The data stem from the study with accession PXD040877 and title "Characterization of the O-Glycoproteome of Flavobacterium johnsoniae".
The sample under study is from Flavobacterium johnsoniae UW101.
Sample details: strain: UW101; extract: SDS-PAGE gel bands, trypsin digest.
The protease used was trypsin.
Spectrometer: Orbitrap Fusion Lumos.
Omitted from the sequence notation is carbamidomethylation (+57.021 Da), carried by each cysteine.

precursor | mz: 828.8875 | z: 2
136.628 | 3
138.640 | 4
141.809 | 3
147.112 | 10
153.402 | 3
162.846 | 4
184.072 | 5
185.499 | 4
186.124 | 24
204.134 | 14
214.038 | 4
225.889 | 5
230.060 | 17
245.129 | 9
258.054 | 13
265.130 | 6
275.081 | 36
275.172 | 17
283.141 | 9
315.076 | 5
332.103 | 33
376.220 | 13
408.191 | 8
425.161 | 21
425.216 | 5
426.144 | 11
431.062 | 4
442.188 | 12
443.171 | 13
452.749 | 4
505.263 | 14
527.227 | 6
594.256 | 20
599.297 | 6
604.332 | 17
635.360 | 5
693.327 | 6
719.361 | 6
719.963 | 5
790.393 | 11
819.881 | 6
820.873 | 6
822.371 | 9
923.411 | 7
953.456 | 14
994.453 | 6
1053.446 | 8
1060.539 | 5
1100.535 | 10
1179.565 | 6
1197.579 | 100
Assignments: 147.112 [y(1)] | 186.124 [y(2)-H2O] | 204.134 [y(2)] | 245.129 [internal PF] | 258.054 [b(2)-NH3] | 275.081 [b(2)] | 275.172 [y(3)] | 315.076 [b(3)-NH3] | 332.103 [b(3)] | 376.220 [y(4)] | 408.191 [internal PFY] | 442.188 [b(4)-H2O] | 443.171 [b(4)-NH3] | 505.263 [y(5)] | 527.227 [b(9)²⁺] | 594.256 [internal PFYAD] | 599.297 [y(11)²⁺] | 604.332 [y(6)] | 693.327 [internal PFYADV] | 719.361 [y(7)] | 790.393 [y(8)] | 819.881 [parent-H2O²⁺] | 953.456 [y(9)] | 1053.446 [b(9)] | 1100.535 [y(10)] | 1179.565 [y(11)-H2O] | 1197.579 [y(11)]
Best hit: CNGKPFYADVETAGK, 0.99
PTMs: only the fixed ones
Formula: C72H109N19O24S
Theoretical neutral mass: 1655.7614 Da
Share of listed intensity explained: 74%
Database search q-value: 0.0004
Protein match: Hypothetical lipoprotein (Fjoh_0092, A5FNU6)
Observed mass: 1655.760 Da
Specificity: one end was not made by the enzyme
Residues the ladder does not order: C1-N2